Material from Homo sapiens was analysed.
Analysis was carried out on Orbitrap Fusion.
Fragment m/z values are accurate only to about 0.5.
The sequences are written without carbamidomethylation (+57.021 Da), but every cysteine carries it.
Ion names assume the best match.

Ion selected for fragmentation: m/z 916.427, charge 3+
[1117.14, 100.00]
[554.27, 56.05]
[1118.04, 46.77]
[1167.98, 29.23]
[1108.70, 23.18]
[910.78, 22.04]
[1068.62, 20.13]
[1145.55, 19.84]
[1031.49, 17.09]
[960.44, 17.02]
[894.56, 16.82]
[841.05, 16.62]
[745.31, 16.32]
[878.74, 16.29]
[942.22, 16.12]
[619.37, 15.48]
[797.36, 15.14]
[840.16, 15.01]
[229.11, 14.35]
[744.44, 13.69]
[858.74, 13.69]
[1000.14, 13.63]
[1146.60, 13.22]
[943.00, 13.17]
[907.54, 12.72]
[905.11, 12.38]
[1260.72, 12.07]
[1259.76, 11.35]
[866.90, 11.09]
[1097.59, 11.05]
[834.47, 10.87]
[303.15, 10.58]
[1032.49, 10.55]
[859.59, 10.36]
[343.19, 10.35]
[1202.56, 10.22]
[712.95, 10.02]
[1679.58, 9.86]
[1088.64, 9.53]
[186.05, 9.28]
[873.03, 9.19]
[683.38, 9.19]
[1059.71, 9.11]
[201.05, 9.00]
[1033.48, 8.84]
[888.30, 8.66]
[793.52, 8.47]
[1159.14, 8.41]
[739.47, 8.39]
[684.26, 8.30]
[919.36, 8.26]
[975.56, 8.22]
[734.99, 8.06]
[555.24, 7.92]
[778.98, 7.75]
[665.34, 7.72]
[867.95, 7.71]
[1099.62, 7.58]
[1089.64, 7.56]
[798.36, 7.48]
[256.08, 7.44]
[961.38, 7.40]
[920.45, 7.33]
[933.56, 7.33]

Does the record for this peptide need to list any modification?
Modified: yes (a heavy SILAC label on R10 and a heavy SILAC label on K24).

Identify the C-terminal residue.
Lysine, i.e. K.

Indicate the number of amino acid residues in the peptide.
Peptide length = 24 residues.

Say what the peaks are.
256.08  y2
343.19  y3
554.27  y5
683.38  y6
797.36  y7
960.44  y8
1031.49  y9
1145.55  y10
1000.14  y17 2+
1068.62  y18 2+
712.95  y18 3+
1117.14  y19 2+
1167.98  y20 2+
778.98  y20 3+
878.74  y23 3+
229.11  b2
858.74  b15 2+
894.56  b16 2+
1097.59  b19 2+
665.34  y6-H2O
933.56  y16-H2O 2+
1059.71  y18-H2O 2+
1088.64  b19-H2O 2+
201.05  a2
745.31  b13 2+ or y19 3+
910.78  p-H2O 3+
555.24  y5 13C
798.36  y7 13C
961.38  y8 13C
1032.49  y9 13C
1146.60  y10 13C

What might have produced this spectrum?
{"LDGQTPHDER(+10)QDSINAYNEPNSTK(+8)": 0.99}

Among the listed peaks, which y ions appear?
y2, y3, y5, y6, y7, y8, y9, y10, y17, y18, y19, y20 and y23.

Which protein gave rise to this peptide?
SWI/SNF-related matrix-associated actin-dependent regulator of chromatin subfamily A member 5 (SMARCA5, O60264), residues 529 to 552.